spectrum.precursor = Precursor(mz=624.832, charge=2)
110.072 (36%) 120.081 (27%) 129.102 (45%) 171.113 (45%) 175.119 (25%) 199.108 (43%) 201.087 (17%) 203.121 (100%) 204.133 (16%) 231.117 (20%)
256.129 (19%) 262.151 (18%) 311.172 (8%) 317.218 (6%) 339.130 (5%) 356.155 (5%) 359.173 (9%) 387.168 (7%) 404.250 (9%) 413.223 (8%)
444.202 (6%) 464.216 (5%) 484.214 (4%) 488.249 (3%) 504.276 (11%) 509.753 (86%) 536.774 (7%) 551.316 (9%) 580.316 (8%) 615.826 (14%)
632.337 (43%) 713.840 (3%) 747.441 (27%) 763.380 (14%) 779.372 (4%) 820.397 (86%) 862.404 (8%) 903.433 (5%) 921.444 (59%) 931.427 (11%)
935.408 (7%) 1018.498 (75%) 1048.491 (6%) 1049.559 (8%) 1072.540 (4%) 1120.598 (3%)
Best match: QASSQPVFSLGK
ID confidence: 90%
Also possible: -
Modifications: none
Calculated mass: 1247.6510 Da
Explained intensity: 18%
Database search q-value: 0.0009
Taxon: Mus musculus
Neutral mass: 1247.649 Da
Peak assignments:
| m/z | ion |
|---|---|
| 120.081 | immonium F |
| 129.102 | y1-H2O |
| 204.133 | y2 |
| 317.218 | y3 |
| 356.155 | b4-H2O |
| 404.250 | y4 |
| 484.214 | b5-H2O |
| 551.316 | y5 |
| 615.826 | prec-H2O++ |
| 747.441 | y7 |
| 1049.559 | y10 |
| 1120.598 | y11 |
Another precursor seems to contribute: MVPTGMGASLER (2+), giving y1 175.119, b2 231.117, y4 504.276, y6 632.337, y7 763.380, y8 820.397, y9 921.444, y10 1018.498

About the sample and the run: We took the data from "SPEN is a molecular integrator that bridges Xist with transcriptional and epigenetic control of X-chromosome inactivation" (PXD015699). Taxon: Mus musculus. Proteolysis was carried out with trypsin. MS2 spectra: HCD, acquired on Q Exactive HF-X.